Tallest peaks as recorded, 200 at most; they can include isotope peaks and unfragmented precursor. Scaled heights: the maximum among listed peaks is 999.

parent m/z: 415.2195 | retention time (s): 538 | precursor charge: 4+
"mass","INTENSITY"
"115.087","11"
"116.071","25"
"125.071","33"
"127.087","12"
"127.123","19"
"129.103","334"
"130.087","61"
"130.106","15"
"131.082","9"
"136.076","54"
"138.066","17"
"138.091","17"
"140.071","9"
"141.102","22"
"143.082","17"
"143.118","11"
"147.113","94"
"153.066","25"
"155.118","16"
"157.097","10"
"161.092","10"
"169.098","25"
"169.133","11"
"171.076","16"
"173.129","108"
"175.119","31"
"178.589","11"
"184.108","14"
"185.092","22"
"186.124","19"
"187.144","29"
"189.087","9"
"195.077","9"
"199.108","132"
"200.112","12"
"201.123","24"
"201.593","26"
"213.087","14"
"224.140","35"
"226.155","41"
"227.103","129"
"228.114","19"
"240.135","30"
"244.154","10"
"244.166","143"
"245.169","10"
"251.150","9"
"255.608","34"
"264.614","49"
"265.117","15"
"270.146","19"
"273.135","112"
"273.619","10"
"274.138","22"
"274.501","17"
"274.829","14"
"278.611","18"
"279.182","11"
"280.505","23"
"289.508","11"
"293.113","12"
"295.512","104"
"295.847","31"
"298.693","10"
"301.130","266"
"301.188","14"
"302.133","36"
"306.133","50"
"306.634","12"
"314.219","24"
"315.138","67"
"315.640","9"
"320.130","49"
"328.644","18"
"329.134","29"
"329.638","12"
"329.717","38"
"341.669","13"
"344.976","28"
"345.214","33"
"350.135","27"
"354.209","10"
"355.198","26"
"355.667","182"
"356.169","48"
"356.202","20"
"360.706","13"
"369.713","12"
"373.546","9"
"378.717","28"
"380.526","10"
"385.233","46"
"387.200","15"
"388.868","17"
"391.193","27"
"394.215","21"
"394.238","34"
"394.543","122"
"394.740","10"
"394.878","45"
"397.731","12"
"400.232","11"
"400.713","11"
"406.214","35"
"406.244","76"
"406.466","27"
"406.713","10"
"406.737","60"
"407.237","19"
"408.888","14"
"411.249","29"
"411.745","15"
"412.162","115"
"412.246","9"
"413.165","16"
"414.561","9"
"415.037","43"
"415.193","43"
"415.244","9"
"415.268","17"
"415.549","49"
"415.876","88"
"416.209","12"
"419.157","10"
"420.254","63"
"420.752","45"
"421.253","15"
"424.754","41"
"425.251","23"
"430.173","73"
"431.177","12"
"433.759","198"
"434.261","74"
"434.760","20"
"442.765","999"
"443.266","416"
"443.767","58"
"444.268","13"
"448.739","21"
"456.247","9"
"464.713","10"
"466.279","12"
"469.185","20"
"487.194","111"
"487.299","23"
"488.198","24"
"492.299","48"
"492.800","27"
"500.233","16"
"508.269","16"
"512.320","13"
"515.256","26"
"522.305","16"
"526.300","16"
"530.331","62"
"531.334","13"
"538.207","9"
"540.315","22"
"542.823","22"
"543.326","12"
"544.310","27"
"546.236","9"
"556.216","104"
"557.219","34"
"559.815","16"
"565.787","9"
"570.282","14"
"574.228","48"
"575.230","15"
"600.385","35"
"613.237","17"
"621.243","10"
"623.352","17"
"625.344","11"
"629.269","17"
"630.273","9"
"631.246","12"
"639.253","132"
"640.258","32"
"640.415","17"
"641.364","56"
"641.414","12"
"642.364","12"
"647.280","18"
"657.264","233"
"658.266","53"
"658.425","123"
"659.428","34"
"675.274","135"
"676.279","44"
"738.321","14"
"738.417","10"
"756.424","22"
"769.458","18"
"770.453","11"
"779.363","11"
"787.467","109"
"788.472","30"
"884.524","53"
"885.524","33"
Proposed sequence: HYEGSTVPEKK(cam)TPK, probability 0.85
Modifications: carbamidomethylation on K11 | Elemental formula: C73H116N20O24 | Precursor error: +1.1 ppm | Share of listed intensity explained: 66% | Backbone bonds with an ion: 12 of 13 | From protein: Haptoglobin (HP, P00738) | Location: 312-325 | Order not shown by the fragments: H1-Y2
Peaks accounted for:
129.103  y_1-H2O
130.087  y_1-NH3
130.106  y_1-H2O isotope
136.076  imm Y
147.113  y_1
161.092  internal ST-CO
171.076  internal ST-H2O
173.129  internal TV-CO
189.087  internal ST
199.108  internal TP
200.112  internal TP isotope
201.123  internal TV
226.155  y_2-H2O
227.103  internal PE
244.166  y_2
245.169  y_2 isotope
265.117  internal YE-CO
273.135  a_2
274.138  a_2 isotope
278.611  b_5-H2O 2+
293.113  internal YE
295.512  y_7 3+
295.847  y_7 3+ isotope
301.130  b_2
302.133  b_2 isotope
314.219  internal KK(cam)
329.134  b_6-H2O 2+
329.638  b_6-H2O 2+ isotope
329.717  y_5 2+
345.214  y_3
350.135  internal YEG
355.198  internal PEK
385.233  y_6-H2O 2+
394.238  y_6 2+
394.740  y_6 2+ isotope
412.162  b_3-H2O
413.165  b_3-H2O isotope
415.268  internal KK(cam)T
430.173  b_3
431.177  b_3 isotope
433.759  y_7-H2O 2+
434.261  y_7-H2O 2+ isotope
434.760  y_7-H2O 2+ 2nd isotope
442.765  y_7 2+
443.266  y_7 2+ isotope
443.767  y_7 2+ 2nd isotope
444.268  y_7 2+ 3rd isotope
469.185  b_4-H2O
487.194  b_4
488.198  b_4 isotope
492.299  y_8 2+
492.800  y_8 2+ isotope
512.320  y_4-H2O
530.331  y_4
531.334  y_4 isotope
540.315  internal PEKK(cam)
542.823  y_9 2+
543.326  y_9 2+ isotope
544.310  internal EKK(cam)T
546.236  a_5
556.216  b_5-H2O
557.219  b_5-H2O isotope
574.228  b_5
575.230  b_5 isotope
640.415  y_5-H2O
641.364  internal PEKK(cam)T
641.414  y_5-H2O isotope
642.364  internal PEKK(cam)T isotope
647.280  a_6
657.264  b_6-H2O
658.266  b_6-H2O isotope
658.425  y_5
659.428  y_5 isotope
675.274  b_6
676.279  b_6 isotope
738.417  internal PEKK(cam)TP
769.458  y_6-H2O
787.467  y_6
788.472  y_6 isotope
884.524  y_7
885.524  y_7 isotope

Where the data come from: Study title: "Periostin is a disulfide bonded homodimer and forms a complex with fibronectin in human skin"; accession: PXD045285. This one is from Homo sapiens. Digestion of the proteins employed trypsin. The fragmentation method was HCD, and the measurements were made on Orbitrap Eclipse.